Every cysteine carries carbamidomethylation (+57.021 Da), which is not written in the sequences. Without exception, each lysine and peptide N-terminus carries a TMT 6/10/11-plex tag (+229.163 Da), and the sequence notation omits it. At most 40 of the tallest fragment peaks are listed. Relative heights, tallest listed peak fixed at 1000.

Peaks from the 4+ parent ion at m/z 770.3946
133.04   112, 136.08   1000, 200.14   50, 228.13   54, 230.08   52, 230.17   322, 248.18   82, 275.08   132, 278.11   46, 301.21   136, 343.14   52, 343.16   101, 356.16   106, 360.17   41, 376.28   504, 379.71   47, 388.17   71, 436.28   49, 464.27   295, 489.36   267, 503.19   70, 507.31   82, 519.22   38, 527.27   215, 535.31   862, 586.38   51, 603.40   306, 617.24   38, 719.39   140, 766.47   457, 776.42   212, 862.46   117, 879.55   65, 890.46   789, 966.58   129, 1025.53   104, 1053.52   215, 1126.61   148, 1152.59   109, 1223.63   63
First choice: AYAPSGNYVACGGLDNICSIYNLK
Chance of being right: 99%
Other candidates: none in contention
Calculated mass: 3077.5356 Da | Mass error: +4.4 ppm | Intensity explained: 94% | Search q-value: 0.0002 | Precursor neutral mass: 3077.549 Da | Order not shown by the fragments: P4-S5, C11-I17
Fragment ions:
376.28 → y1 +K
489.36 → y2 +L
603.40 → y3 +N
766.47 → y4 +Y
879.55 → y5 +I
966.58 → y6 +S
1126.61 → y7 +C
301.21 → b1 +A
464.27 → b2 +Y
535.31 → b3 +A
719.39 → b5 +PS
776.42 → b6 +G
890.46 → b7 +N
1053.52 → b8 +Y
1152.59 → b9 +V
1223.63 → b10 +A
586.38 → y3-NH3
436.28 → a2
507.31 → a3
862.46 → a7
1025.53 → a8
200.14 → int(NI-CO)
228.13 → int(NI)
230.08 → int(DN)
275.08 → int(CGG)
278.11 → int(NY)
343.16 → int(LDN)
356.16 → int(PSGN)
388.17 → int(NIC)
503.19 → int(DNIC)
519.22 → int(PSGNY)
133.04 → Imm-C(cam)
136.08 → Imm-Y
230.17 → whole tag

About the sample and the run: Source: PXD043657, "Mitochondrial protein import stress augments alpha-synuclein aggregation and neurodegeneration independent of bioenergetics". Species sampled: Mus musculus. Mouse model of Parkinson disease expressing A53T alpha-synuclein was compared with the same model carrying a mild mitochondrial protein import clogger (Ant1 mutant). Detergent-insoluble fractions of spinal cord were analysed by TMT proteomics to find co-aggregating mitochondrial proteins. Conditions of this sample: material: spinal cord, Triton X-100 insoluble fraction; extract: 0.5% Triton X-100 insoluble fraction. The enzyme used for digestion was trypsin. Data acquired on Orbitrap Fusion Lumos.